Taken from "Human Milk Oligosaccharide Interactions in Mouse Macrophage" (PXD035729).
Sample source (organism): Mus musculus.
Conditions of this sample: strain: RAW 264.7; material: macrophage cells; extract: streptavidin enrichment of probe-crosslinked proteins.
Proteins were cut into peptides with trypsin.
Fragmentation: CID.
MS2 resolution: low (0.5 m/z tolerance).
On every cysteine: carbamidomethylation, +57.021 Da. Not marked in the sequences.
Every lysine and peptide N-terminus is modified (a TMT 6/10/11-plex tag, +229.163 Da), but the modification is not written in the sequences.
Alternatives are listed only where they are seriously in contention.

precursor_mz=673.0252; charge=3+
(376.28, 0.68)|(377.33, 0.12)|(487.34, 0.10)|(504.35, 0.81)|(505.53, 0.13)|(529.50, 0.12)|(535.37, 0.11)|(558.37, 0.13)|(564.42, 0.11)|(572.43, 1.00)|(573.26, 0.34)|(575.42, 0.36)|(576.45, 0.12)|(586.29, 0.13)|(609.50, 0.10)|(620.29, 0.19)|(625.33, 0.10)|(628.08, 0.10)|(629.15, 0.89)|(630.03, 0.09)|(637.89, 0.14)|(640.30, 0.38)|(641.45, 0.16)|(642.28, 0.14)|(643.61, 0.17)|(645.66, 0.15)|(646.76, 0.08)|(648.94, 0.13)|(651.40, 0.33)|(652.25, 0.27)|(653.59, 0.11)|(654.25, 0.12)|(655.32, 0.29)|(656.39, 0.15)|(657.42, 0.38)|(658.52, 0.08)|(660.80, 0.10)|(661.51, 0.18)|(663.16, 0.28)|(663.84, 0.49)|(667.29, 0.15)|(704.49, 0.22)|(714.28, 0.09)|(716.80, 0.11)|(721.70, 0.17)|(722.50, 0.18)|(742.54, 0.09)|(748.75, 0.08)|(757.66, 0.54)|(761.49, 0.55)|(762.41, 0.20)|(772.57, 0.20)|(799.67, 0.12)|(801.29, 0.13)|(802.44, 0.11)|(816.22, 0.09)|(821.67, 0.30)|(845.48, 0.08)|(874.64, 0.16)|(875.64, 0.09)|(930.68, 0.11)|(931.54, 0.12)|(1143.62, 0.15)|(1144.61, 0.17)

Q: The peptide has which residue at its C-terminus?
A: Lysine (K)

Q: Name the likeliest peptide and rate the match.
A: DDPSQSANVLGEAQK (0.99)

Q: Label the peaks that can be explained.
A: {"376.28": "y1+", "504.35": "y2+", "575.42": "y3+", "704.49": "y4+", "761.49": "y5+", "874.64": "y6+", "1143.62": "b9+", "572.43": "b9++", "629.15": "b10++", "657.42": "b11++", "757.66": "b13++", "821.67": "b14++", "558.37": "y3-NH3+", "487.34": "y7++ or y2-NH3+", "667.29": "parent-H2O+++", "377.33": "y1+ 13C", "505.53": "y2+ 13C", "576.45": "y3+ 13C", "762.41": "y5+ 13C", "875.64": "y6+ 13C"}